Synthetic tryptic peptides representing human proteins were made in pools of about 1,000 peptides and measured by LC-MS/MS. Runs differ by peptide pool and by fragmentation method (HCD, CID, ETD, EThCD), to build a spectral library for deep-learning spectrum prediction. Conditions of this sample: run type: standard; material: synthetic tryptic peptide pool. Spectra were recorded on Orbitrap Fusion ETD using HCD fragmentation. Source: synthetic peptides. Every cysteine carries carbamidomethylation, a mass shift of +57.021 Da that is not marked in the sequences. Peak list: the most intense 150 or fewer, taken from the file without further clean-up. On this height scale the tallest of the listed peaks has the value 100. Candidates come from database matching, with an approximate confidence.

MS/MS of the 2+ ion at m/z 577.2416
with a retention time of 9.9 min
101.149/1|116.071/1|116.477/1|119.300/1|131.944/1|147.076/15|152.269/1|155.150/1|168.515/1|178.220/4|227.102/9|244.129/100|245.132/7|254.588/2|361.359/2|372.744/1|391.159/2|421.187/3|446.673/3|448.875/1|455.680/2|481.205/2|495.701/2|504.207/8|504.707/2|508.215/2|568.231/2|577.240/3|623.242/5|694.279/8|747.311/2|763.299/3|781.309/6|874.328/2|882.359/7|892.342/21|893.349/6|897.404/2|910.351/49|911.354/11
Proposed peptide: PGEHSDASEPQ, probability 99%
PTMs: none
Elemental formula: C46H68N14O21
Mass error: +0.3 ppm
Intensity explained: 91%
Bonds covered: 7 of 10
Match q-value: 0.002
Peptide ends: one end was not made by the enzyme
Explained peaks: 244.129 (y2) | 910.351 (b9) | 892.342 (b9-H2O) | 147.076 (y1) | 911.354 (b9 iso1) | 227.102 (y2-NH3) | 694.279 (b7) | 504.207 (b10++) | 245.132 (y2 iso1) | 882.359 (a9) | 781.309 (b8) | 893.349 (b9-H2O iso1) | 623.242 (b6) | 577.240 (precursor++) | 421.187 (b4) | 763.299 (b8-H2O) | 446.673 (b9-H2O++) | 508.215 (b5) | 391.159 (b8++) | 568.231 (precursor-H2O++) | 455.680 (b9++) | 504.707 (b10++ iso1)